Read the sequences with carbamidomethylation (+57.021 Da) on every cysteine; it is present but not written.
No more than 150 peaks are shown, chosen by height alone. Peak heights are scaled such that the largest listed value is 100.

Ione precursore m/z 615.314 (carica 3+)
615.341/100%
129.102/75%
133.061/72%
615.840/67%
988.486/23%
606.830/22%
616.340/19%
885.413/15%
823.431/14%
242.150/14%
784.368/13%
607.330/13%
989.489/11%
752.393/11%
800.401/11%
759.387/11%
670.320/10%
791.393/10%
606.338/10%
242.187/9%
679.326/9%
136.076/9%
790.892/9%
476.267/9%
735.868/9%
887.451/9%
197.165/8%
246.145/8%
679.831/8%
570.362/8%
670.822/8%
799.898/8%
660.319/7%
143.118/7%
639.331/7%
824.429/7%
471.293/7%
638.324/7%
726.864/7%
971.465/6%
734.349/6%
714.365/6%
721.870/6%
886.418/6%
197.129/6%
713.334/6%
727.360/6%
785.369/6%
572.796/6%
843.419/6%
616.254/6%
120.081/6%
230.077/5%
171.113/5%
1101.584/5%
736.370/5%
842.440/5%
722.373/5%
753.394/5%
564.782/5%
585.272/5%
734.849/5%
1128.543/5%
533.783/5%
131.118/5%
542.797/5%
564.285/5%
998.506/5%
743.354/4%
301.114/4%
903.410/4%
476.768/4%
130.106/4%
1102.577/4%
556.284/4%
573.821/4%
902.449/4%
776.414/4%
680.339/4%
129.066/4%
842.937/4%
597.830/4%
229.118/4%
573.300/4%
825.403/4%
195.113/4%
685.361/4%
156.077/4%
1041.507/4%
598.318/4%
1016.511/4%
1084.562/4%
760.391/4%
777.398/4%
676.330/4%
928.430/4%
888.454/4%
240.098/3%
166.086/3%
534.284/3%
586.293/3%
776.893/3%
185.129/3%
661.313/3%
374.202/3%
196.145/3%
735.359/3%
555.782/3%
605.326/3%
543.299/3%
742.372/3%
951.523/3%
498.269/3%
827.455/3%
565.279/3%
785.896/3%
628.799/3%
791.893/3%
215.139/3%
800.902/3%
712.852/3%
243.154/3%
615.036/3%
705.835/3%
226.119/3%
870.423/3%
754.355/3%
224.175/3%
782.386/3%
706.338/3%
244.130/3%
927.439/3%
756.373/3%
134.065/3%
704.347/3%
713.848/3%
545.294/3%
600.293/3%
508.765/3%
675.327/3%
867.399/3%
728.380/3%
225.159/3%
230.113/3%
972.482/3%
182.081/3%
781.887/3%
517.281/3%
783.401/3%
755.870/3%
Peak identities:
m/z 133.061: y1
m/z 246.145: y2
m/z 374.202: y4
m/z 230.077: b2
m/z 301.114: b3
m/z 585.272: b5
m/z 713.334: b6
m/z 784.368: b7
m/z 885.413: b8
m/z 1128.543: b10
m/z 564.782: b10^2
m/z 600.293: b11^2
m/z 628.799: b12^2
m/z 679.326: b13^2
m/z 735.868: b14^2
m/z 799.898: b16^2
m/z 229.118: y2-NH3
m/z 867.399: b8-H2O
m/z 670.320: b13-H2O^2
m/z 726.864: b14-H2O^2
m/z 790.892: b16-H2O^2
m/z 791.393: b16-NH3^2
m/z 756.373: a7
m/z 230.113: internal-AGT
m/z 242.150: internal-IAG
m/z 134.065: y1 isotope
m/z 243.154: internal-IAG isotope
m/z 565.279: b10^2 isotope
m/z 670.822: b13-H2O^2 isotope
m/z 679.831: b13^2 isotope
m/z 680.339: b13^2 2nd isotope
m/z 727.360: b14-H2O^2 isotope
m/z 736.370: b14^2 isotope
m/z 785.369: b7 isotope
m/z 791.893: b16-NH3^2 isotope
m/z 800.401: b16^2 isotope
m/z 800.902: b16^2 2nd isotope
m/z 886.418: b8 isotope
Suggested sequence: NDAQRQATKDAGTIAGLN
Estimated probability: 0.99
PTMs: none
Molecular formula: C74H126N26O29
Calculated mass: 1842.9184 Da
Matched intensity: 27%
Taxon: Homo sapiens
Precursor neutral mass: 1842.920 Da

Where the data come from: Organism of origin: Homo sapiens. Anti-HA immunoprecipitation from HEK 293T cells; S-trap digestion with chymotrypsin, reduction and alkylation, Oasis HLB cleanup; nanoAcquity nanoLC on Q Exactive Plus, DDA Top10; Proteome Discoverer search for arginine methylation. Conditions of this sample: strain: HEK 293T; extract: chymotrypsin digest. Digested with chymotrypsin. Spectra were acquired by HCD fragmentation.